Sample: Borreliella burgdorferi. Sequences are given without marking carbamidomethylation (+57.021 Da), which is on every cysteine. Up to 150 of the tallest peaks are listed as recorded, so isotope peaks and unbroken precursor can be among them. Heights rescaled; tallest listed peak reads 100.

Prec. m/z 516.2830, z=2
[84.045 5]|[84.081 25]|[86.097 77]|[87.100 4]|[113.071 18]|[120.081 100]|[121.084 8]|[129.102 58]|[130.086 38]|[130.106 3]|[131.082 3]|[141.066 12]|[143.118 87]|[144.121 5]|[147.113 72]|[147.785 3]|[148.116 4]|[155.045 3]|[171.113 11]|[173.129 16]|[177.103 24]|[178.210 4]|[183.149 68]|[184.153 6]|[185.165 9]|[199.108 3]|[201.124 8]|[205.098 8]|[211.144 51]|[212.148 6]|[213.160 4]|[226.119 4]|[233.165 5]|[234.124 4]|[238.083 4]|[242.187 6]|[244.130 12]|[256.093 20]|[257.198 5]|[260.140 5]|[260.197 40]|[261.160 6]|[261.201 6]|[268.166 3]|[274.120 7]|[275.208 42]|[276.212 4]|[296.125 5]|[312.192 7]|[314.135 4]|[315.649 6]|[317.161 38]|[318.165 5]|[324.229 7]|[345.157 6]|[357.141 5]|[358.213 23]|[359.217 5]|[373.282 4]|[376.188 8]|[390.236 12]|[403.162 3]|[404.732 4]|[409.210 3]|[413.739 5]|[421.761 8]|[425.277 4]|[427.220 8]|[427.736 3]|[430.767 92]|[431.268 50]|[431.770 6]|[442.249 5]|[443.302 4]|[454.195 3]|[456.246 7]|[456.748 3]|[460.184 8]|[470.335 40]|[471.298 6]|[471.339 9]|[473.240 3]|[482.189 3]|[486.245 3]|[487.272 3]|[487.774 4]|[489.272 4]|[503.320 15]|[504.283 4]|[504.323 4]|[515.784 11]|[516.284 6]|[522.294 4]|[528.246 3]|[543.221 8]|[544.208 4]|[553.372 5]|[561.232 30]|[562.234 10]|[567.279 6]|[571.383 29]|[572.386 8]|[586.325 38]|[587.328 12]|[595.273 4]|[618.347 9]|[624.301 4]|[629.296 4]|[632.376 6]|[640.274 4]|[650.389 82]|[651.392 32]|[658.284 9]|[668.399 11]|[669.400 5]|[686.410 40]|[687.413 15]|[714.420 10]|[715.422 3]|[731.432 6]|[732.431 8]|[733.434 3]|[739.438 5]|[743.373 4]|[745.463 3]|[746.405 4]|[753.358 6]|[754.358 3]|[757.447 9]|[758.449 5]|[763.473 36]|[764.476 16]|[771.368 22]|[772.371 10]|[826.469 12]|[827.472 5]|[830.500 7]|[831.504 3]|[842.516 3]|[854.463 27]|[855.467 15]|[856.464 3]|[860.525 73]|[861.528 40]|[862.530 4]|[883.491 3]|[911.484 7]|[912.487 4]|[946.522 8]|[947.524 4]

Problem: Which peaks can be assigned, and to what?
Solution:
- Imm-E-H2O, 84.045
- Imm-K-NH3, 84.081
- Imm-L/I, 86.097
- Imm-L/I M+1, 87.100
- y1-H2O, 129.102
- y1-NH3, 130.086
- y1-H2O M+1, 130.106
- y1, 147.113
- y1 M+1, 148.116
- y2-H2O, 242.187
- y2, 260.197
- y2 M+1, 261.201
- b3-H2O, 314.135
- y4, 470.335
- y4 M+1, 471.339
- precursor^2+, 516.284
- b5-H2O, 544.208
- y5-H2O, 553.372
- y5, 571.383
- y5 M+1, 572.386

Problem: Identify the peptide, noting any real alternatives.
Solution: (+42.01)-TTSETIPLK, probability 0.90 or (+42.01)-TTSETPILK, probability 0.10
The order of two neighbouring residues is in doubt.

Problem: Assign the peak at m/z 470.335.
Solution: The ion y4 accounts for m/z 470.335: the last 4 residues (IPLK), charge 1+.

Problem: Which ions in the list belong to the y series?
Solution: y1, y2, y4 and y5.